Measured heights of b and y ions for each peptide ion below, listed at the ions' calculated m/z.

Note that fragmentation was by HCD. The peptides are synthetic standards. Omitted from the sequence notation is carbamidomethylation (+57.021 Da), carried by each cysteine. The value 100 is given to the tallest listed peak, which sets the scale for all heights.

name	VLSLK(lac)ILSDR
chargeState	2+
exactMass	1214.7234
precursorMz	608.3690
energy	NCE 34
#	m/z	Int.	Annotation
1	175.119	24	y1
2	213.160	10	b2
3	290.146	22	y2
4	300.192	5	b3
5	302.177	2	y5++
6	402.235	2	y6++
7	413.276	14	b4
8	490.262	28	y4
9	502.293	35	y8++
10	603.346	53	y5
11	613.392	3	b5
12	803.462	70	y6
13	1003.578	100	y8

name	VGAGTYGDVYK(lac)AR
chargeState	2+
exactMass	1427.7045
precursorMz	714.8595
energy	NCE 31
#	m/z	Int.	Annotation
1	157.097	41	b2
2	175.119	19	y1
3	228.134	11	b3
4	246.156	15	y2
5	285.156	4	b4
6	386.203	5	b5
7	446.272	18	y3
8	522.261	4	y8++
9	549.267	2	b6
10	572.785	1	y9++
11	592.285	10	b11++
12	609.336	36	y4
13	627.804	1	b12++
14	708.404	34	y5
15	721.315	4	b8
16	823.431	16	y6
17	880.452	100	y7
18	983.447	1	b10
19	1043.516	70	y8
20	1144.563	15	y9
21	1183.563	2	b11
22	1201.585	14	y10
23	1272.622	5	y11
24	1329.643	10	y12

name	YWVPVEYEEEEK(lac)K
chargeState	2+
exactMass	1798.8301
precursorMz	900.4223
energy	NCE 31
#	m/z	Int.	Annotation
1	147.113	7	y1
2	347.229	6	y2
3	350.150	100	b2
4	449.218	4	b3
5	476.271	3	y3
6	605.314	6	y4
7	645.340	1	b5
8	676.317	12	y10++
9	725.851	1	y11++
10	734.357	8	y5
11	827.370	1	b12++
12	863.399	7	y6
13	1026.463	12	y7
14	1066.488	1	b8
15	1155.505	11	y8
16	1254.574	4	y9
17	1351.626	43	y10
18	1450.695	6	y11

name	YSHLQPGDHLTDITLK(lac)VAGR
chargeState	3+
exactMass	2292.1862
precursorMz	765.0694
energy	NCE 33
#	m/z	Int.	Annotation
1	175.119	13	y1
2	232.140	8	y2
3	251.103	3	b2
4	301.685	1	y5++
5	303.178	15	y3
6	358.227	1	y6++
7	388.162	49	b3
8	402.246	18	y4
9	501.246	21	b4
10	518.236	30	b9++
11	574.778	6	b10++
12	602.362	28	y5
13	625.302	3	b11++
14	629.304	33	b5
15	682.815	23	b12++
16	698.401	4	y12++
17	715.446	26	y6
18	726.357	2	b6
19	739.357	3	b13++
20	783.378	1	b7
21	784.426	1	y14++
22	789.881	2	b14++
23	816.494	63	y7
24	832.952	43	y15++
25	896.981	1	y16++
26	898.405	17	b8
27	929.578	35	y8
28	946.481	1	b16++
29	953.523	6	y17++
30	1022.053	2	y18++
31	1035.464	11	b9
32	1044.605	42	y9
33	1145.652	100	y10
34	1258.737	27	y11
35	1364.623	2	b12
36	1395.795	4	y12
37	1664.897	5	y15

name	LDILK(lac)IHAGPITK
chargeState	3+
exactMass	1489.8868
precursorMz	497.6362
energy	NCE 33
#	m/z	Int.	Annotation
1	147.113	60	y1
2	229.118	93	b2
3	248.160	90	y2
4	342.202	32	b3
5	362.211	23	y7++
6	418.753	13	y8++
7	458.297	20	y4
8	515.319	57	y5
9	518.811	66	y9++
10	575.353	99	y10++
11	586.356	78	y6
12	631.895	33	y11++
13	689.409	27	y12++
14	723.415	100	y7
15	836.499	70	y8
16	1036.615	63	y9
17	1149.699	28	y10

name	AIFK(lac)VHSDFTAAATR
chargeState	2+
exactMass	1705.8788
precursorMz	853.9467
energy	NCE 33
#	m/z	Int.	Annotation
1	175.119	37	y1
2	185.128	47	b2
3	332.197	13	b3
4	418.241	8	y4
5	489.278	16	y5
6	532.313	27	b4
7	538.760	23	y10++
8	631.381	10	b5
9	737.394	30	y7
10	761.886	11	y13++
11	766.891	22	b14++
12	852.421	20	y8
13	855.472	100	b7
14	939.453	43	y9
15	1076.512	99	y10
16	1175.580	43	y11
17	1218.615	52	b10
18	1375.696	10	y12

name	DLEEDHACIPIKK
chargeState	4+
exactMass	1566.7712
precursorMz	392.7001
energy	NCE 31
#	m/z	Int.	Annotation
1	138.108	1	y2++
2	147.113	33	y1
3	229.118	21	b2
4	243.176	36	y4++
5	275.208	32	y2
6	299.718	1	y5++
7	322.857	3	y8+++
8	358.161	1	b3
9	361.199	6	y9+++
10	370.148	1	b6++
11	379.733	2	y6++
12	388.292	10	y3
13	404.213	5	y10+++
14	405.667	3	b7++
15	415.252	7	y7++
16	447.227	4	y11+++
17	483.781	6	y8++
18	484.922	2	y12+++
19	485.345	100	y4
20	487.203	1	b4
21	541.295	10	y9++
22	598.429	3	y5
23	605.816	5	y10++
24	670.337	6	y11++
25	711.340	1	b12++
26	758.459	2	y6
27	810.326	1	b7
28	829.496	1	y7
29	966.555	1	y8
30	970.357	1	b8

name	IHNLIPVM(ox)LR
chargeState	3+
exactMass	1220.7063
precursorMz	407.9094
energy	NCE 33
#	m/z	Int.	Annotation
1	175.119	20	y1
2	251.150	68	b2
3	288.203	7	y2
4	316.183	9	y5++
5	365.193	100	b3
6	435.238	10	y3
7	478.277	47	b4
8	534.307	14	y4
9	591.361	2	b5
10	631.360	46	y5

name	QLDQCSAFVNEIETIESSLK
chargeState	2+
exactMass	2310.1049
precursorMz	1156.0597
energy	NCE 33
#	m/z	Int.	Annotation
1	147.113	39	y1
2	242.150	33	b2
3	260.197	24	y2
4	347.229	34	y3
5	357.177	100	b3
6	434.261	72	y4
7	485.235	45	b4
8	563.304	71	y5
9	676.388	44	y6
10	777.435	59	y7
11	906.478	55	y8
12	1019.562	24	y9
13	1262.647	75	y11
14	1361.716	39	y12
15	1508.784	21	y13
16	1579.821	15	y14
17	1666.853	18	y15